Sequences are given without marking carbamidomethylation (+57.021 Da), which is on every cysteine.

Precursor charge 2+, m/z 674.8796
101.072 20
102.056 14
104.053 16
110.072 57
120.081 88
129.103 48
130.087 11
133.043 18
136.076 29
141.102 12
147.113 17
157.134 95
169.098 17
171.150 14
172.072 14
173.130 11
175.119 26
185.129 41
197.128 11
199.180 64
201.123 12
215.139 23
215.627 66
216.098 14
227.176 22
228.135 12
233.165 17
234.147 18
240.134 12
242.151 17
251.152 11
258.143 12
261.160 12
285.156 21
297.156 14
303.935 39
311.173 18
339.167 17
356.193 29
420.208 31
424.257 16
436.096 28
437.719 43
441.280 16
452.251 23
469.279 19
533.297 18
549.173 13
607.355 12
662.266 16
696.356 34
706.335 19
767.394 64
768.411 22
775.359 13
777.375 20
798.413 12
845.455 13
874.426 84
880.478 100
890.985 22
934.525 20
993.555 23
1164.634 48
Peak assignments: 147.113 y1 | 420.208 y4 | 533.297 y5 | 696.356 y6 | 767.394 y7 | 880.478 y8 | 993.555 y9 | 1164.634 y11 | 185.129 b2 | 242.151 b3 | 356.193 b4 | 469.279 b5 | 129.103 y1-H2O | 130.087 y1-NH3 | 201.123 y2-NH3 | 339.167 b4-NH3 | 452.251 b5-NH3 | 157.134 a2 | 441.280 a5 | 285.156 LGN internal | 136.076 Imm-Y
Top hit: ALGNILAYLSDAK
Reliability: secure
Modifications: none
Molecular formula: C61H101N15O19
Calculated mass: 1347.7398 Da
Precursor error: +3.6 ppm
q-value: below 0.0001
Protein: Paladin (Pald1, P70261)
Looks chimeric with: LICCDILDVLDKHLIPAANTGESK (4+), giving 227.176 b2 | 234.147 y2 | 662.266 b5 | 706.335 y7 | 777.375 y8 | 874.426 y9

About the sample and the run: Material from Mus musculus was analysed. Cleavage enzyme: trypsin. The mass spectrometer used was Q Exactive HF-X, with HCD as the fragmentation method.